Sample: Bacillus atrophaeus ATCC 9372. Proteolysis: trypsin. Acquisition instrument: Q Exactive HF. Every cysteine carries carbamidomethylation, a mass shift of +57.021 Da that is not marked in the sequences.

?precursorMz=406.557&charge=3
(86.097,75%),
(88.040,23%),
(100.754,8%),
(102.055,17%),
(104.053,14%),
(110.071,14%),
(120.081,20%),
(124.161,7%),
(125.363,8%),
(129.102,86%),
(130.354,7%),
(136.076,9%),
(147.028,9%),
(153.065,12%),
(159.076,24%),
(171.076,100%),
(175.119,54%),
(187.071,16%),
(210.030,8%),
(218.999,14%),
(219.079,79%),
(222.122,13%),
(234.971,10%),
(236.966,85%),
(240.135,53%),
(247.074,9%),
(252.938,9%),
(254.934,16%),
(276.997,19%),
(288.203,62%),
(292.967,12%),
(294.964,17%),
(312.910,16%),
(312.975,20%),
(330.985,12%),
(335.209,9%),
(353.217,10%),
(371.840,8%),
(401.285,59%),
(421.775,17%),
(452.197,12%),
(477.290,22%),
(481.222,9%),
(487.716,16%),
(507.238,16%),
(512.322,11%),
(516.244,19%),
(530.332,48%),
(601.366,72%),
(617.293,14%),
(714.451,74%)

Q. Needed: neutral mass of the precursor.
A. It comes to 1216.649 Da, via (m/z − 1.00728) × 3.

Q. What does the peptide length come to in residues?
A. It has 10 residues.

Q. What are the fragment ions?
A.
- 86.097: L/I immonium
- 88.040: a1
- 102.055: E immonium
- 104.053: M immonium
- 175.119: y1
- 219.079: a2
- 247.074: b2
- 288.203: y2
- 401.285: y3
- 421.775: y7 2+
- 477.290: y8-H2O 2+
- 512.322: y4-H2O
- 530.332: y4
- 601.366: y5
- 617.293: b5
- 714.451: y6

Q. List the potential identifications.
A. DMEKLAEILR
Chance of being right: 0.99

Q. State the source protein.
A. Ribonuclease R (rnr, A0ABM5M0Y5), residues 398 to 407.

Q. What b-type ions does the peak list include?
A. b2 and b5.

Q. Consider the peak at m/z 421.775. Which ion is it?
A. The identity of the m/z 421.775 peak is y7 2+: the last 7 residues (KLAEILR), charge 2+.

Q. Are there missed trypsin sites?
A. Cleavage did not occur after K4; the total is 1.